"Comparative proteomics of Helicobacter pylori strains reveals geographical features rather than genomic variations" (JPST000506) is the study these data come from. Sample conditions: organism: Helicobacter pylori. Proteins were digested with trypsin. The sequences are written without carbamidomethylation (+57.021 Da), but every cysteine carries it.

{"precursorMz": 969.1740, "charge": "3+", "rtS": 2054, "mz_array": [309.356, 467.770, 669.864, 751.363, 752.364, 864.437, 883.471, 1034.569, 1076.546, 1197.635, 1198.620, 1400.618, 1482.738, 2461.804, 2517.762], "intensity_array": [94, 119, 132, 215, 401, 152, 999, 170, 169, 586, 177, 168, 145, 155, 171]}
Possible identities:
* DALFLKEEEPYFLISNLPYYIATR - 60%
Measured neutral mass: 2904.500 Da
Interpreted peaks:
883.471: y7
1197.635: y10
1482.738: b12